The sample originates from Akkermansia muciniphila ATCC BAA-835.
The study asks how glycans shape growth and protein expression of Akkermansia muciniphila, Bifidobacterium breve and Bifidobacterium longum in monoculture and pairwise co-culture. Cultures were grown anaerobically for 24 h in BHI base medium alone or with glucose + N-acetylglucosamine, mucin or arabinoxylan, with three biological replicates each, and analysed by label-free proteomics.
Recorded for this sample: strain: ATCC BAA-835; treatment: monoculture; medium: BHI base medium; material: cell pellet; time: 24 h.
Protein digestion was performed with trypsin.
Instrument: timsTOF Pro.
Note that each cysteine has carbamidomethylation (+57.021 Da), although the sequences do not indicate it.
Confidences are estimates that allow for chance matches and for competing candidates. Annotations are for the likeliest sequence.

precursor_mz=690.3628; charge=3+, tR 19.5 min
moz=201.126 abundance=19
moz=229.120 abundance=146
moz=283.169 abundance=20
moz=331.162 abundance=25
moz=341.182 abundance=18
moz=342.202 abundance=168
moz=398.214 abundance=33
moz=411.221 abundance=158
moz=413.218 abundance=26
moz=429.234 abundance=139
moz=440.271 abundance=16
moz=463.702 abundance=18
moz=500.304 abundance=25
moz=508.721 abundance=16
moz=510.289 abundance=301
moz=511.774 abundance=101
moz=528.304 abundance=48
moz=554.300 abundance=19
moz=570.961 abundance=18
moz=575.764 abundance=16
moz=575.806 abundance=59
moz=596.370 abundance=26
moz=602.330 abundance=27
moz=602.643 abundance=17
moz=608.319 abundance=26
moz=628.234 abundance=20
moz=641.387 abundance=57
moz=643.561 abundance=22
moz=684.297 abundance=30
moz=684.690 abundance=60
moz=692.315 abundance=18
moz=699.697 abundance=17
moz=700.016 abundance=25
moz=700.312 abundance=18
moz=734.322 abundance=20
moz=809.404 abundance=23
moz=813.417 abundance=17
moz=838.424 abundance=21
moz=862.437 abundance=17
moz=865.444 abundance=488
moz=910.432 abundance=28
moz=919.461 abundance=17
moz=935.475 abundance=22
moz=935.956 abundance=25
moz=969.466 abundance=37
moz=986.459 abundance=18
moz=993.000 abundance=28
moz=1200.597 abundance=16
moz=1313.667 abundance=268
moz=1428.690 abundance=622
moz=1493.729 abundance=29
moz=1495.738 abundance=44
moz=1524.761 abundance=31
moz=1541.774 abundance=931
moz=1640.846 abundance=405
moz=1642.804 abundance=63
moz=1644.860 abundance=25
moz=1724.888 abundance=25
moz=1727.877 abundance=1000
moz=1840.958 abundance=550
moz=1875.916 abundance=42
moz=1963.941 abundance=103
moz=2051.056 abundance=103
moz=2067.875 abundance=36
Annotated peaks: a2 = 201.126, b2 = 229.120, b3 = 342.202, int RPGS = 398.214, b4-H2O = 411.221, b4 = 429.234, a5 = 500.304, b5-H2O = 510.289, y10 2+ = 511.774, b5 = 528.304, y5 = 554.300, y11 2+ = 575.806, b10 2+ = 602.330, y6-NH3 = 608.319, b6 = 641.387, p-NH3 3+ = 684.690, b8 = 919.461, y12 = 1313.667, y13 = 1428.690, y14-NH3 = 1524.761, y14 = 1541.774, y15 = 1640.846, y16 = 1727.877, y17 = 1840.958
Plausible peptides:
#1 DLLSVIDYQRPGSANPPAR [secure, 99%]
Modified residues: none | Mass error: -1.7 ppm | Bonds covered: 10 of 18 | Species: Akkermansia muciniphila | Precursor neutral mass: 2068.067 Da | Order not shown by the fragments: D1-L2, P11-A14, N15-R19